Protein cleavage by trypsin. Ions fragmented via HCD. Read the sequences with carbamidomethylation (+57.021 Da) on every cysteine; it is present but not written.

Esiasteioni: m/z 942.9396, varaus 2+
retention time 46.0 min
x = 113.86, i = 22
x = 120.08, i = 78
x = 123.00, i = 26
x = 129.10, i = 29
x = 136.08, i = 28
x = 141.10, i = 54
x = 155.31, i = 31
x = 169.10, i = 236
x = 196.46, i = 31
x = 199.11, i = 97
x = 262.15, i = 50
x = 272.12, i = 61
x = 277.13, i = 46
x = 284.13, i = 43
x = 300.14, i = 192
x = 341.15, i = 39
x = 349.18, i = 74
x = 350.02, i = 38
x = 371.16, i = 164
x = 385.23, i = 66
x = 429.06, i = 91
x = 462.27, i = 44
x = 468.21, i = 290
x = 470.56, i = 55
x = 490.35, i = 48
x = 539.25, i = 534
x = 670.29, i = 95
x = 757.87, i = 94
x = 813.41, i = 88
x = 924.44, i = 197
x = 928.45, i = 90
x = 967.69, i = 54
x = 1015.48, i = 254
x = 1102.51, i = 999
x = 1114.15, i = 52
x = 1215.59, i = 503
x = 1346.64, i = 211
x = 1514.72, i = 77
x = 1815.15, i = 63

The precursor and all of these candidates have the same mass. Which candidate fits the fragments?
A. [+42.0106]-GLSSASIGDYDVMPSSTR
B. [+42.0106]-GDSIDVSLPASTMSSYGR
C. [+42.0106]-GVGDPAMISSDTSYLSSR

Choice C, [+42.0106]-GVGDPAMISSDTSYLSSR. Matched fragment ions of the b and y series: 0 for A, 0 for B and 16 for C.

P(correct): 99%
Explained peaks: 262.15 is y2 +SR | 349.18 is y3 +S | 462.27 is y4 +L | 813.41 is y7 +TSY | 928.45 is y8 +D | 1015.48 is y9 +S | 1102.51 is y10 +S | 1215.59 is y11 +I | 1346.64 is y12 +M | 1514.72 is y14 +PA | 757.87 is y14++ | 199.11 is b2 +[+42.0106]-GV | 371.16 is b4 +GD | 468.21 is b5 +P | 539.25 is b6 +A | 670.29 is b7 +M | 141.10 is int(PA-CO) | 169.10 is int(PA) | 272.12 is int(VGD) | 284.13 is int(DPA) | 300.14 is int(PAM) | 341.15 is int(GDPA) | 136.08 is Imm-Y